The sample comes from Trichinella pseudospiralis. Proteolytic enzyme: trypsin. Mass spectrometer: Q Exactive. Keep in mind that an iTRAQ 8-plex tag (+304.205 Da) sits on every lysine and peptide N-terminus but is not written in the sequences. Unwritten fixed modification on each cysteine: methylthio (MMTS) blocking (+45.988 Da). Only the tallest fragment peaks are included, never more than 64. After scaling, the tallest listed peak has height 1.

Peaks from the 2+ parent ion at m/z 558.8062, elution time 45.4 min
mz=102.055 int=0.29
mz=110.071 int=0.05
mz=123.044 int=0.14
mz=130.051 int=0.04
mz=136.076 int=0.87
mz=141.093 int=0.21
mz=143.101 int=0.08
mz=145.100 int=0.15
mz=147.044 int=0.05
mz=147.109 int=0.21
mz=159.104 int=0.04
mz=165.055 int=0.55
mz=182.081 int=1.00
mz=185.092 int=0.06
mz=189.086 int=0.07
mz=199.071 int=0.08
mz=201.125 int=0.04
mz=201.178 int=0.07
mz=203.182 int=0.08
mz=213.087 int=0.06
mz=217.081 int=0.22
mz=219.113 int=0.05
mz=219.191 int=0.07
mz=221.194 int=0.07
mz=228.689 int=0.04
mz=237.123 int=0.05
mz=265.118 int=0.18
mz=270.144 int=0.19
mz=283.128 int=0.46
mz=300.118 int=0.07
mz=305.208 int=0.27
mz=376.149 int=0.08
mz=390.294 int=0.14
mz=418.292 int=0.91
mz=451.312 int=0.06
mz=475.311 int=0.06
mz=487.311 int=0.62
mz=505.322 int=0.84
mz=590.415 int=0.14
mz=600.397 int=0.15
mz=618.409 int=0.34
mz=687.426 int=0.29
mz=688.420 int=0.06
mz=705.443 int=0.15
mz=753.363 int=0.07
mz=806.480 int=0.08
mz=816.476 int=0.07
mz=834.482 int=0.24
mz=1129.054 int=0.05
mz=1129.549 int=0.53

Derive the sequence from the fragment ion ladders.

With m/z 558.8062 and charge 2+, the precursor has a neutral mass of 1115.598 Da.

b ladder, read from the N-terminal end, beginning with a proton (1.007):
b1 418.292: +417.285 = L/I with the terminal +304.21
b2 505.322: +87.030 = S
b3 618.409: +113.087 = L/I
b4 705.443: +87.034 = S
b5 834.482: +129.039 = E
Spacing between the final b ion and MH+ minus water: 264.11 = tentatively T + Y, order unknown

The steps fix LSLSE[264.11 Da], where a mass stands for residues that they leave open. I and L are not distinguished.

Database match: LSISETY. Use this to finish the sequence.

- TY: calculated 264.111, observed 264.11
Calculated mass 1115.602 Da; observed 1115.598 Da.

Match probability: 99%
What each peak is:
| m/z | ion |
|---|---|
| 102.055 | immonium E |
| 136.076 | immonium Y |
| 182.081 | y1 |
| 189.086 | int. SE-CO |
| 199.071 | int. SE-H2O |
| 217.081 | int. SE |
| 265.118 | y2-H2O |
| 283.128 | y2 |
| 390.294 | a1 |
| 418.292 | b1 |
| 487.311 | b2-H2O |
| 505.322 | b2 |
| 590.415 | a3 |
| 600.397 | b3-H2O |
| 618.409 | b3 |
| 687.426 | b4-H2O |
| 705.443 | b4 |
| 816.476 | b5-H2O |
| 834.482 | b5 |